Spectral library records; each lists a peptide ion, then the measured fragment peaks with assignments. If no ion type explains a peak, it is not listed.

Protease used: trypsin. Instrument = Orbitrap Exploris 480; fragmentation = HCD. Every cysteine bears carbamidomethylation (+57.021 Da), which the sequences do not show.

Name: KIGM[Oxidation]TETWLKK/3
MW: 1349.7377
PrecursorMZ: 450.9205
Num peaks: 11
102.055 309 imm E
129.103 999 y1-H2O+
130.087 77 y1-NH3+
147.113 104 y1+
159.092 112 imm W
275.207 83 y2+
388.292 76 y3+
529.769 244 b9-H2O++
538.774 502 b9++
555.287 65 y9++
675.420 130 y5+
Conf.: probable

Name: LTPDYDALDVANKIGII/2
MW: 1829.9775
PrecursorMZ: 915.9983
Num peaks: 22
143.118 154 VA-CO internal
171.113 193 VA internal
187.144 410 a2+
213.087 455 PD internal
215.139 376 b2+
245.186 131 y2+
376.149 240 PDY internal
491.176 608 PDYD internal
543.386 150 y5+
562.212 387 PDYDA internal
657.428 218 y6+
675.297 391 PDYDAL internal
728.469 476 y7+
776.345 144 b7+
808.930 999 y15++
827.545 255 y8+
942.565 546 y9+
1055.649 316 y10+
1126.685 241 y11+
1241.713 260 y12+
1404.777 156 y13+
1616.854 319 y15+
Conf.: confident

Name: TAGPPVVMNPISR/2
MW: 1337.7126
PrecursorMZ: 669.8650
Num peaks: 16
145.097 90 a2+
155.082 206 b2-H2O+
173.092 83 b2+
197.129 209 PV internal
230.114 100 b3+
252.134 66 GPP internal
472.288 98 y4+
506.786 136 y9++
555.312 999 y10++
583.822 123 y11++
717.373 314 y6+
816.441 348 y7+
915.508 149 y8+
1012.563 839 y9+
1109.616 68 y10+
1166.641 127 y11+
Conf.: confident

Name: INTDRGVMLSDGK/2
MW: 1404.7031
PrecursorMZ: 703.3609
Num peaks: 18
129.102 999 y1-H2O+
130.087 168 y1-NH3+
147.113 295 y1+
186.124 146 y2-H2O+
204.134 908 y2+
319.162 183 y3+
406.193 277 y4+
519.278 119 y5+
646.817 125 y12++
650.320 102 y6+
694.353 344 precursor-H2O++
694.851 403 precursor-NH3++
756.404 142 b7+
887.443 248 b8+
1000.526 285 b9+
1087.561 157 b10+
1202.587 630 b11+
1259.608 157 b12+
Conf.: confident

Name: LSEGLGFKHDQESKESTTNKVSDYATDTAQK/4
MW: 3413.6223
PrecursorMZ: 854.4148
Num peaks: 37
129.102 676 y1-H2O+
136.076 190 imm Y
147.113 263 y1+
173.128 272 a2+
201.123 304 b2+
387.188 157 b4+
447.255 348 y4+
663.330 312 y6+
734.365 511 y7+
739.699 487 b20+++
772.718 685 b21+++
778.887 210 b14++
801.732 163 b22+++
804.385 177 y29++++
804.636 233 y29++++ isotope
804.886 236 y29++++ 2nd isotope
826.144 228 y30++++
826.393 433 y30++++ isotope
826.644 338 y30++++ 2nd isotope
840.079 312 b23+++
843.410 160 b15++
843.912 191 b15++ isotope
849.910 380 precursor-H2O++++
850.163 843 precursor-NH3++++
850.412 930 precursor-NH3++++ isotope
897.432 382 y8+
929.941 207 y17++
972.461 403 y26+++
990.134 174 b27+++
1012.458 249 y9+
1029.167 234 y28+++
1045.002 167 b19++
1072.179 207 y29+++
1084.544 153 b10+
1099.491 999 y10+
1101.185 182 y30+++
1198.557 288 y11+
Conf.: confident